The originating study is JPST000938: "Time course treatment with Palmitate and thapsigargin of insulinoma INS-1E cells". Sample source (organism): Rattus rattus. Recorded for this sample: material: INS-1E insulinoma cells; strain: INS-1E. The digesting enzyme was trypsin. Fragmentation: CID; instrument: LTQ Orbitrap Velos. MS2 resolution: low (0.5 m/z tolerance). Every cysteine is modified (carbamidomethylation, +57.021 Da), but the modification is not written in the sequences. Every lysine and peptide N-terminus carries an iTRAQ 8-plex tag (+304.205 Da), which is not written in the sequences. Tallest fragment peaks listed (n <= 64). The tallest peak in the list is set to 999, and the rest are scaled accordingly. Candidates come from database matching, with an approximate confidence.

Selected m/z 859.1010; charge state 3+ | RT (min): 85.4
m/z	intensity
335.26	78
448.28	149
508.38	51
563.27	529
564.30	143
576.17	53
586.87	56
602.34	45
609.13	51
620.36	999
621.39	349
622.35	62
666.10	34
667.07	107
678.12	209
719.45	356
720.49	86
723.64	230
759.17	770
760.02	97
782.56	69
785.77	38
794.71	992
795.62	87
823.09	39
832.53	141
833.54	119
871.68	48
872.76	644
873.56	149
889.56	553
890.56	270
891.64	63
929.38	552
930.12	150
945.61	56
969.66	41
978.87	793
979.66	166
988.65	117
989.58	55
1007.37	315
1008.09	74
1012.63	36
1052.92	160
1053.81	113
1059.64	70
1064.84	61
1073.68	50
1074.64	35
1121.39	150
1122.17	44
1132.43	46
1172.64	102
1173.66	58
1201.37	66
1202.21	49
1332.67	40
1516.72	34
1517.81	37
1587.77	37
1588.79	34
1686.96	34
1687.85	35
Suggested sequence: NYAEYQVCLAAVGLVGDLCR, 0.99
PTMs: only the fixed ones
Formula: C105[13C]7H179N30[15N]O34S2
Monoisotopic mass: 2574.2877 Da
Bonds covered: 16 of 19
Fragment ions:
335.26	78	y2
448.28	149	y3
508.38	51	?
563.27	529	y4
564.30	143	y4 13C
576.17	53	?
586.87	56	?
602.34	45	y5-H2O
609.13	51	?
620.36	999	y5
621.39	349	y5 13C
622.35	62	?
666.10	34	?
667.07	107	b8 2+
678.12	209	?
719.45	356	y6
720.49	86	y6 13C
723.64	230	b9 2+
759.17	770	b10 2+
760.02	97	?
782.56	69	b4
785.77	38	?
794.71	992	b11 2+
795.62	87	?
823.09	39	?
832.53	141	y7
833.54	119	?
871.68	48	?
872.76	644	b13 2+
873.56	149	?
889.56	553	y8
890.56	270	y8 13C
891.64	63	?
929.38	552	b14 2+
930.12	150	?
945.61	56	b5
969.66	41	b15-H2O 2+
978.87	793	b15 2+
979.66	166	?
988.65	117	y9
989.58	55	y9 13C
1007.37	315	b16 2+
1008.09	74	?
1012.63	36	?
1052.92	160	?
1053.81	113	?
1059.64	70	y10
1064.84	61	b17 2+
1073.68	50	b6
1074.64	35	b6 13C
1121.39	150	b18 2+
1122.17	44	?
1132.43	46	?
1172.64	102	b7
1173.66	58	b7 13C
1201.37	66	b19 2+
1202.21	49	?
1332.67	40	b8
1516.72	34	b10
1517.81	37	b10 13C
1587.77	37	b11
1588.79	34	b11 13C
1686.96	34	b12
1687.85	35	b12 13C